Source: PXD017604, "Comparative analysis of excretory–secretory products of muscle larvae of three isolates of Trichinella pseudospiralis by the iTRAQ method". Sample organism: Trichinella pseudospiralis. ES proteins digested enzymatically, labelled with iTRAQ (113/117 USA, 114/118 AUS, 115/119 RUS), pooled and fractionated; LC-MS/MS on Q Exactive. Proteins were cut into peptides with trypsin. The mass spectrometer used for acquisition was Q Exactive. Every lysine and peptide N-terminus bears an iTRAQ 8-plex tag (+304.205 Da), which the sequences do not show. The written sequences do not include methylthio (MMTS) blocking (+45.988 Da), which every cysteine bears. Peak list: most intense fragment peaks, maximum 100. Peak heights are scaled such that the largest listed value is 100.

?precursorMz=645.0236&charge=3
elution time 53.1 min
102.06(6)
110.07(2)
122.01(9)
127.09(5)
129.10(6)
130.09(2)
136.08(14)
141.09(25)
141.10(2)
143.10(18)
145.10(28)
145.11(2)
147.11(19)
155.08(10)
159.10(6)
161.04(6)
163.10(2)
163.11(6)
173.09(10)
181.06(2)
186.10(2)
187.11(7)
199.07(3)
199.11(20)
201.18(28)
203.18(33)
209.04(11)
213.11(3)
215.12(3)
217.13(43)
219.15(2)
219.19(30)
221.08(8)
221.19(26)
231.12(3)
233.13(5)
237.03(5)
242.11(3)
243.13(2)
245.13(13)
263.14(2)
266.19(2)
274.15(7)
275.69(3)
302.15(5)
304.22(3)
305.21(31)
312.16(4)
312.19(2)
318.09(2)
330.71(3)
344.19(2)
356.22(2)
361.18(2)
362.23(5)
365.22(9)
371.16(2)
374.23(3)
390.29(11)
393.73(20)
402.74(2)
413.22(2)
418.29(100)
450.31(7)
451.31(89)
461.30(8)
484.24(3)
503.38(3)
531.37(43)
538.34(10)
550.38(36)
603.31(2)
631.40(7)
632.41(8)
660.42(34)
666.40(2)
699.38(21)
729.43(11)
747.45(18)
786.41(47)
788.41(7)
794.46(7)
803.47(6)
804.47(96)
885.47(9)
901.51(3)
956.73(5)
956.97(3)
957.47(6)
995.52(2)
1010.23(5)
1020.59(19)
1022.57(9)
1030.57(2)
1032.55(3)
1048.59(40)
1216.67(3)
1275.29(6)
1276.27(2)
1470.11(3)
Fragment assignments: y1 +K (451.31), y2 +V (550.38), y2(2+) (275.69), y3 +C (699.38), y4 +S (786.41), y5 +V (885.47), y6 +F (1032.55), b1 +I (418.29), b2 +L (531.37), b3 +E (660.42), b4 +S (747.45), b5 +G (804.47), b6 +P (901.51), b7 +F (1048.59), b4-H2O (729.43), b7-H2O (1030.57), b9-H2O (1216.67), a1 (390.29), a2 (503.38), a3 (632.41), a7 (1020.59), int. GP-CO (127.09), int. GP (155.08), int. VS (187.11), int. SC-CO (209.04), int. PF-CO (217.13), int. SC (237.03), int. SGP (242.11), int. PF (245.13), int. PFV (344.19), imm(E) (102.06), whole tag (305.21)
Peptide: ILESGPFVSCVK (confidence 99%)
Molecular formula: C73[13C]14H145N19[15N]2O23S2 | Theoretical neutral mass: 1932.0674 Da | Precursor error: -9.5 ppm | Protein: Serotransferrin (TF, Q29443) | Taxon: Bos taurus | Neutral mass: 1932.049 Da